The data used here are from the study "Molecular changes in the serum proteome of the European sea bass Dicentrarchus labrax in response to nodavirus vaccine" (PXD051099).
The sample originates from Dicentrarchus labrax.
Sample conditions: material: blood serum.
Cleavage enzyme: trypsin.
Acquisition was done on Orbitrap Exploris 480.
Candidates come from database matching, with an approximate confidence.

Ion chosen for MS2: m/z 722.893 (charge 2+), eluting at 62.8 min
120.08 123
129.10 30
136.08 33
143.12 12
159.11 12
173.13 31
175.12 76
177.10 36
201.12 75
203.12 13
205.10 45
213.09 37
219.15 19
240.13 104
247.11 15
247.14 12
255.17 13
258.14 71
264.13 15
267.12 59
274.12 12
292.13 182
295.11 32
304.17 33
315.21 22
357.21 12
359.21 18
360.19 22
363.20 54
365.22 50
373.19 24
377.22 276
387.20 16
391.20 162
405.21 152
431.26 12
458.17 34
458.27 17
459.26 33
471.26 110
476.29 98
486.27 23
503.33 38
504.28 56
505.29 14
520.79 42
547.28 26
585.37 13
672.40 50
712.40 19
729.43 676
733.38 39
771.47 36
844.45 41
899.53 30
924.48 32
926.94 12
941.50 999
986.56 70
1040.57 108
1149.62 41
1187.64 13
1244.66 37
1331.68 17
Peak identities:
175.12 y1 +R
503.33 y4 +SLK
729.43 y6 +PE
365.22 y6++
844.45 y7 +D
941.50 y8 +P
471.26 y8++
1040.57 y9 +V
520.79 y9++
1187.64 y10 +F
1244.66 y11 +G
201.12 b2 +LS
258.14 b3 +G
405.21 b4 +F
504.28 b5 +V
712.40 y6-NH3
924.48 y8-NH3
240.13 b3-H2O
387.20 b4-H2O
486.27 b5-H2O
173.13 a2
377.22 a4
476.29 a5
177.10 int(GF-CO)
205.10 int(GF)
213.09 int(PD)
219.15 int(FV-CO)
247.14 int(FV)
274.12 int(SGF-H2O)
292.13 int(SGF)
304.17 int(GFV)
391.20 int(SGFV)
120.08 immonium F
Possible identities:
1) LSGFVPDPESLKR | 99%
PTMs: none
Calculated mass: 1443.7722 Da
Matched intensity: 82%
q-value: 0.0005
Cleavage: one end was not made by the enzyme
Order taken from the database: L1-S2, P8-E9, S10-K12